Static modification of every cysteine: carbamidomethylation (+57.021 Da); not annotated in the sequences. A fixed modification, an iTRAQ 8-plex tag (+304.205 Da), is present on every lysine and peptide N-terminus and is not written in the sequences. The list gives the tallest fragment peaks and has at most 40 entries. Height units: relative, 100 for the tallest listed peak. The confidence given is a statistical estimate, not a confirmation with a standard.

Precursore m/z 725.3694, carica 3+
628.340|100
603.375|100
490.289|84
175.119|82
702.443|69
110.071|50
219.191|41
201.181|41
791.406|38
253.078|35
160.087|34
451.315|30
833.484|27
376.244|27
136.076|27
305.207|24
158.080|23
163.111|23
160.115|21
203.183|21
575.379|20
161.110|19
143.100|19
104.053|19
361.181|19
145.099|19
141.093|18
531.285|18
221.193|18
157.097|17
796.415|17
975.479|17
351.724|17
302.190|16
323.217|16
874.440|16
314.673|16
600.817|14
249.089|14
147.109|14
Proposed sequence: ANIVMSGGTTM(+15.99)YPGIADR
Probability correct: 95%
Also possible: none
Mods: oxidation on M11 | Mass error: +2.3 ppm | Intensity explained: 55% | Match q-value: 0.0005 | Termini: one end was not made by the enzyme | Order taken from the database: S6-M11, G14-I15, A16-D17
Marked peaks:
Imm-M: 104.053
Imm-Y: 136.076
y1: 175.119
internal TM(+15.99): 249.089
y6^2: 314.673
y3: 361.181
b1: 376.244
b2: 490.289
y5: 531.285
a3: 575.379
b3: 603.375
y6: 628.340
b4: 702.443
y7: 791.406
b5: 833.484
y8-64: 874.440

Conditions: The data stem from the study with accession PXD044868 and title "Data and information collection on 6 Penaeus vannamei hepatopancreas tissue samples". The sample derives from Penaeus vannamei. Sample conditions: material: hepatopancreas; treatment: white spot syndrome virus infection; time: 12 h post infection. The proteins underwent trypsin digestion. Spectra were acquired on Q Exactive HF.